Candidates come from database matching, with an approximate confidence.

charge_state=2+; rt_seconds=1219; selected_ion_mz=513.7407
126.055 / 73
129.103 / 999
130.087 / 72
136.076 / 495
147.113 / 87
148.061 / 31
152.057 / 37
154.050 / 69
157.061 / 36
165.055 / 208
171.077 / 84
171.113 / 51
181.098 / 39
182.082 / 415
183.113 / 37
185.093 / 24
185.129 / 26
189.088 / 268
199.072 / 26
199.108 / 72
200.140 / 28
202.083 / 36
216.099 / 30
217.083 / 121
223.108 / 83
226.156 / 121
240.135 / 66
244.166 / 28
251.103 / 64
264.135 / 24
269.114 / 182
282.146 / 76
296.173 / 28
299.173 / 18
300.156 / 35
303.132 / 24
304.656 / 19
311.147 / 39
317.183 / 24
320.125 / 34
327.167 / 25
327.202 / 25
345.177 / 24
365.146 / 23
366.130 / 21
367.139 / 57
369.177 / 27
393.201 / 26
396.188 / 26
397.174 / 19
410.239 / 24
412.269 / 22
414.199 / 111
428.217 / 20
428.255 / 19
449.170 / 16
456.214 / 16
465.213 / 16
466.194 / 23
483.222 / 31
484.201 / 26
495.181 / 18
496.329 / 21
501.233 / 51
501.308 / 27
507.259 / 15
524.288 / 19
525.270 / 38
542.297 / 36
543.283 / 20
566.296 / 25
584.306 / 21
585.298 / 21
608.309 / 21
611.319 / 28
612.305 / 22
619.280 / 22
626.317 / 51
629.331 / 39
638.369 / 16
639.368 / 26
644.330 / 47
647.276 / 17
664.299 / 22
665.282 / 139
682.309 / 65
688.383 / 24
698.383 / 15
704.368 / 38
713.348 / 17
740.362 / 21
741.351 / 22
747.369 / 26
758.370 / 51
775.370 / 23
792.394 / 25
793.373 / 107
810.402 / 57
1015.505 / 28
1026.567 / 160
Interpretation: SEKPTTNSY (almost certain, 99%)
Chemical formula: C43H67N11O18 | Theoretical neutral mass: 1025.4666 Da | Share of listed intensity explained: 49% | From protein: Protein phosphatase Slingshot homolog 1 (SSH1, Q8WYL5) | Residues the ladder does not order: S1-E2, P4-T5
Ion assignments:
ion	m/z
Imm-Y	136.076
int(PT-CO)	171.113
int(PT-H2O)	181.098
y1	182.082
a2	189.088
b2-H2O	199.072
int(PT)	199.108
int(NS)	202.083
int(TN)	216.099
b2	217.083
int(KP)	226.156
y2-H2O	251.103
y2	269.114
int(PTT-H2O)	282.146
int(PTT)	300.156
int(TNS)	303.132
a3	317.183
b3-H2O	327.167
int(KPT)	327.202
b3	345.177
y3-H2O	365.146
y3-NH3	366.130
b8-H2O++	414.199
int(KPTT)	428.255
y4-H2O	466.194
y4	484.201
int(PTTNS)	501.233
b5-H2O	525.270
b5	543.283
b6-H2O	626.317
b6	644.330
y6-H2O	664.299
y6-NH3	665.282
y6	682.309
b7-H2O	740.362
b7-NH3	741.351
b7	758.370
y7-H2O	792.394
y7-NH3	793.373
y7	810.402

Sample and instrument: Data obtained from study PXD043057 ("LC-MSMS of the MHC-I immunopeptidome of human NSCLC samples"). Sample organism: Homo sapiens. Sample conditions: material: lung tumor tissue; clinical group: non-small cell lung carcinoma; extract: MHC class I immunoprecipitation (W6/32), eluted peptides. These are peptides measured without any protease digest. Source instrument: orbitrap.